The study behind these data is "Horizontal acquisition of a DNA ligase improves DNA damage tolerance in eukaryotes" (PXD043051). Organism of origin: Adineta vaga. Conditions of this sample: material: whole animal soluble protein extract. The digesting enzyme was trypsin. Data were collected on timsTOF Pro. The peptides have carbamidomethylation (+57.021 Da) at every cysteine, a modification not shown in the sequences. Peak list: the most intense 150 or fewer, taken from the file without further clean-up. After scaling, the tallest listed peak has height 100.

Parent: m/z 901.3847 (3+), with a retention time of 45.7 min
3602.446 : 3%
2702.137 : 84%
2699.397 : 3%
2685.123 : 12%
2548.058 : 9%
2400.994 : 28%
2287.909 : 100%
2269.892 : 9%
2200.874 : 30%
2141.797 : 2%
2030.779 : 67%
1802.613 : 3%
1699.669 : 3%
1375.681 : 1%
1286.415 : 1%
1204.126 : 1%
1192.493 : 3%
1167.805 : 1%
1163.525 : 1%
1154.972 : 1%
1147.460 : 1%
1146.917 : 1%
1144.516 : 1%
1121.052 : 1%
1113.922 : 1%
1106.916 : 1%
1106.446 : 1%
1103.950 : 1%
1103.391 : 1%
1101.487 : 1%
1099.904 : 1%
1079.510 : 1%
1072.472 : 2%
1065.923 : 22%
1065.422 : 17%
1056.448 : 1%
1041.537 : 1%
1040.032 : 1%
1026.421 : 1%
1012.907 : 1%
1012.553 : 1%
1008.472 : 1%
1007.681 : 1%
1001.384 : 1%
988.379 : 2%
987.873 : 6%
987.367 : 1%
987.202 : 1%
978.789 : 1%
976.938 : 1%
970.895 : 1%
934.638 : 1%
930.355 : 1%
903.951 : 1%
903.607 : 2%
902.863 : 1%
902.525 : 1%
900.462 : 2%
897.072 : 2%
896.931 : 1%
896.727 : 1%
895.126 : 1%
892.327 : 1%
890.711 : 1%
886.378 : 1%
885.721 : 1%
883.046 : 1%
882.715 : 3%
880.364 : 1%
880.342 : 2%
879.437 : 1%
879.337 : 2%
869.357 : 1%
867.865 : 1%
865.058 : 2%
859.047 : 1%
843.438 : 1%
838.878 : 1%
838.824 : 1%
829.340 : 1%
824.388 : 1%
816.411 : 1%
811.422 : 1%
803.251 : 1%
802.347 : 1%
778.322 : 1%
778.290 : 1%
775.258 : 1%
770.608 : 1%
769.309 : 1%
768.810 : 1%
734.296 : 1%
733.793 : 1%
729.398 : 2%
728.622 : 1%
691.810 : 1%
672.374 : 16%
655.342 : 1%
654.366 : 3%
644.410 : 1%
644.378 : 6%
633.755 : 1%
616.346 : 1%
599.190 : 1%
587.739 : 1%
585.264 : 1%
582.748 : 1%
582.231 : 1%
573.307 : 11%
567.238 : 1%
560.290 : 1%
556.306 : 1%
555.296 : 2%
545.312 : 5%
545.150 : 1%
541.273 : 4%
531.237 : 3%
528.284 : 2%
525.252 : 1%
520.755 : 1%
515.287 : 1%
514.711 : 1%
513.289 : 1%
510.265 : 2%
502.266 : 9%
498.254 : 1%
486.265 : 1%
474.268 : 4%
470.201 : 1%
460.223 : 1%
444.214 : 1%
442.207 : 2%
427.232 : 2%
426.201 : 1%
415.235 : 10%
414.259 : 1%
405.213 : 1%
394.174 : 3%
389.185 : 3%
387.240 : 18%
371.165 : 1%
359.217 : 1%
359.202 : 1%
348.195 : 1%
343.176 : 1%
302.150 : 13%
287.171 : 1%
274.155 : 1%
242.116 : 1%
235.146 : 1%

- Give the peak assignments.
  394.174 y3 +CSK, 531.237 y4 +H, 778.290 y6 +CS, 879.337 y7 +T, 1026.421 y8 +F, 582.231 y9(2+) +H, 768.810 y12(2+) +CVN, 1699.669 y13 +Y, 930.355 y14(2+) +C, 987.367 y15(2+) +N, 2030.779 y16 +G, 1065.422 y17(2+) +V, 2200.874 y18 +A, 2287.909 y19 +S, 2400.994 y20 +I, 2548.058 y21 +F, 302.150 b3 +GPF, 415.235 b4 +I, 502.266 b5 +S, 573.307 b6 +A, 672.374 b7 +V, 729.398 b8 +G, 843.438 b9 +N, 838.878 b15(2+), 1154.972 b20(2+), 2269.892 y19-H2O, 1192.493 y20-NH3(2+), 555.296 b6-H2O, 654.366 b7-H2O, 274.155 a3, 387.240 a4, 474.268 a5, 545.312 a6, 644.378 a7, 2702.137 parent, 348.195 FIS internal, 769.309 y12(2+)+i, 880.342 y7+i, 1065.923 y17(2+)+i

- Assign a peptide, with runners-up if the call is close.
  * GPFISAVGNCYCVNHFTCSHCSK (prob. 99%)

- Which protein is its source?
  PDZ and LIM domain protein Zasp (XAT740_LOCUS19635, A0A814QXI7, Adineta ricciae), residues 292 to 314; it is shared, with other genes numbering 2.

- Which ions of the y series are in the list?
  y3, y4, y6, y7, y8, y9, y12, y13, y14, y15, y16, y17, y18, y19, y20 and y21.

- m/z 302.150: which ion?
  m/z 302.150 is due to b3, that is, the first 3 residues (GPF), charge 1+.

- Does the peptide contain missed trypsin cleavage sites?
  It has none.